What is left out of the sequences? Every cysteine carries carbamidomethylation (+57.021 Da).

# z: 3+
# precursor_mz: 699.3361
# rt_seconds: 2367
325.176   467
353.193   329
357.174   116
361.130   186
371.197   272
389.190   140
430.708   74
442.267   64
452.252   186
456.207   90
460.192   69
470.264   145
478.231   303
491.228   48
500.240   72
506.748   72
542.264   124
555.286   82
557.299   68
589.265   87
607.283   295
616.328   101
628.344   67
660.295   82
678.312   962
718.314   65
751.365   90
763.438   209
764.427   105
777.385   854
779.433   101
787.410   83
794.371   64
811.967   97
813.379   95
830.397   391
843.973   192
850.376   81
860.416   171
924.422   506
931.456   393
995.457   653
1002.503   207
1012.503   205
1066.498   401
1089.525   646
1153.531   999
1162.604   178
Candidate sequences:
- EGAIVSASDISAAM(ox)VAEAEMK, 0.99
Mods: oxidation on M14
Theoretical neutral mass: 2094.9813 Da
Error: +2.5 ppm
Bond coverage: 13 of 20
Protein: Magnesium protoporphyrin IX methyltransferase, chloroplastic (CHLM, Q9SW18)
Position in protein: 165-185
Protein's organism: Arabidopsis thaliana
Precursor neutral mass: 2094.986 Da
Fragment matches:
b4: 371.20
y7++: 389.19
a5: 442.27
b5-H2O: 452.25
b5: 470.26
y4: 478.23
b6: 557.30
y5-H2O: 589.27
y5: 607.28
b7: 628.34
y6-H2O: 660.30
y6: 678.31
y7: 777.39
b9: 830.40
y8: 924.42
y9-CH4SO: 931.46
y9: 995.46
y10-CH4SO: 1002.50
b11-H2O: 1012.50
y10: 1066.50
y11-CH4SO: 1089.53
y11: 1153.53

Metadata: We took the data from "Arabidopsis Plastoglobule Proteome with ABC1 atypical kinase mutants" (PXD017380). Organism: Arabidopsis thaliana. Sample conditions: strain: Col-0; time: 2.5 weeks growth; medium: soil, 16 hour photoperiod. Proteins were cut into peptides with trypsin. Instrument used: Q Exactive.